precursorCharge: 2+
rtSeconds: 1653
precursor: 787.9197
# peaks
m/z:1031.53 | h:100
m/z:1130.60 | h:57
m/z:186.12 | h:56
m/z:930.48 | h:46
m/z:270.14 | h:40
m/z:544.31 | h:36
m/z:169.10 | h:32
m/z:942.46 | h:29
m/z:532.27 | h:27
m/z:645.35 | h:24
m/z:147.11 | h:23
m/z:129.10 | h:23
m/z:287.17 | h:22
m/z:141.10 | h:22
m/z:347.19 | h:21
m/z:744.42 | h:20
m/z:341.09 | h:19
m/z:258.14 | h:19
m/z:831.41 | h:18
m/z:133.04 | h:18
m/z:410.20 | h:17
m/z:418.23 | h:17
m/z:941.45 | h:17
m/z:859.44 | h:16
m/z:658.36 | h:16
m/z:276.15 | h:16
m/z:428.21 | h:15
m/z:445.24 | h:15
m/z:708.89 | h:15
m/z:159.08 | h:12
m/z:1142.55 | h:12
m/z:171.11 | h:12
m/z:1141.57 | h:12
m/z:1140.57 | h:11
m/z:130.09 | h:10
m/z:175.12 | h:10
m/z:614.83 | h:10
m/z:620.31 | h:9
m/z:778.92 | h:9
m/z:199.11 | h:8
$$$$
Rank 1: SATK[+57.0215]VTADVINAAEK
ID confidence: good, 90%
Mass error: -4.0 ppm
Explained intensity: 65%
Cleavages seen: 13 of 14
Source protein: D-3-phosphoglycerate dehydrogenase (PHGDH, O43175)
Taxon: Homo sapiens
Assignments: 129.10 = y1-18 | 130.09 = y1-17 | 147.11 = y1 | 159.08 = b2 | 258.14 = y2-18 | 276.15 = y2 | 287.17 = TK[+57.0215] internal | 347.19 = y3 | 418.23 = y4 | 428.21 = b4-17 | 445.24 = b4 | 532.27 = y5 | 544.31 = b5 | 614.83 = b12^2+ | 645.35 = b6 | 658.36 = y12^2+ | 708.89 = y13^2+ | 744.42 = y7 | 778.92 = parent-18^2+ | 831.41 = b8 | 859.44 = y8 | 930.48 = b9 | 1031.53 = y10 | 1130.60 = y11

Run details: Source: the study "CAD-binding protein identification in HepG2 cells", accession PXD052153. Sample: Homo sapiens. Recorded for this sample: strain: HepG2; material: cell lysate; genotype: stable expression of FLAG-tagged CAD; treatment: pull-down with bait FLAG-CAD; extract: anti-FLAG M2 affinity purification, on-bead tryptic digest. Proteins were digested with trypsin. MS2 spectra: HCD, acquired on Q Exactive.